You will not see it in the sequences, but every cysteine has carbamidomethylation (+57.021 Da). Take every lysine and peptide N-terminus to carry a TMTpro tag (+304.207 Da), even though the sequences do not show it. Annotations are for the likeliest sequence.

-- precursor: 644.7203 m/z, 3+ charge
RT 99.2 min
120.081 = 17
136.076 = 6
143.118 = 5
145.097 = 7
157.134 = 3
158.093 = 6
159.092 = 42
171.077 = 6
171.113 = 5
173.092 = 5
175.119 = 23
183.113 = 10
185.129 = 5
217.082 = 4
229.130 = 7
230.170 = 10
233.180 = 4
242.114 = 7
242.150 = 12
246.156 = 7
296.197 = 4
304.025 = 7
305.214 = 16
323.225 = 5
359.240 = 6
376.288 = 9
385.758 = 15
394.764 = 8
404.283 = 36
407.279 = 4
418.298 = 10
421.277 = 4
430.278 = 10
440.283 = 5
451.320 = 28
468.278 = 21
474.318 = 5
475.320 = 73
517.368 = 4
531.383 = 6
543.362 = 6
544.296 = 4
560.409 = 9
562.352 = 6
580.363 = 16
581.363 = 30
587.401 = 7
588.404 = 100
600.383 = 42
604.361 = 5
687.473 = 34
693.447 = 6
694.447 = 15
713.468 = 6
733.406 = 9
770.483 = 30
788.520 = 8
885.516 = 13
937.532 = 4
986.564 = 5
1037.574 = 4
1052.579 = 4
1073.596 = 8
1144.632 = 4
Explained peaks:
y1 +R	175.119
y2 +A	246.156
y3 +I	359.240
y4 +A	430.278
y5 +L	543.362
y6 +G	600.383
y7 +I	713.468
y8 +G	770.483
y9 +D	885.516
y10 +T	986.564
y11 +S	1073.596
y12 +A	1144.632
b1 +V	404.283
b2 +A	475.320
b3 +L	588.404
b4 +V	687.473
b5 +T	788.520
y1-NH3	158.093
y2-NH3	229.130
a1	376.288
a3	560.409
GI-CO internal	143.118
TA-CO internal	145.097
AL-CO internal	157.134
GI internal	171.113
TA internal	173.092
AL internal	185.129
TD internal	217.082
GLA internal	242.150
intact tag	305.214
Rank 1: VALVTASTDGIGLAIAR
Confidence in the match: 99%
Runners-up: nothing close
Chemical formula: C79[13C]7H151N21[15N]2O26
Monoisotopic mass: 1931.1376 Da
Backbone bonds with an ion: 16 of 16
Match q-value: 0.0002
Protein: Dehydrogenase/reductase SDR family member 4 (Dhrs4, Q8VID1)
Stretches of unproven order: none

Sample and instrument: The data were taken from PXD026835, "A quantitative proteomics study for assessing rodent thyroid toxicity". Sample species: Rattus norvegicus. Male Wistar rats were fed the direct thyroid toxicant propylthiouracil or the indirect toxicant phenytoin at two doses for 2 or 4 weeks, or 4 weeks plus 2 weeks recovery, with vehicle-diet controls, to study thyroid toxicity by multi-omics. Liver and thyroid proteomes were measured in TMTpro 16-plex mixes, each combining treatment groups, controls and a pooled reference. The runs here are the two fractions of one liver TMT mix. Experimental condition: strain: Wistar (RjHan:WI), male; material: liver; fraction: 1. enzyme=trypsin. Fragmentation by HCD; spectra measured on Q Exactive HF.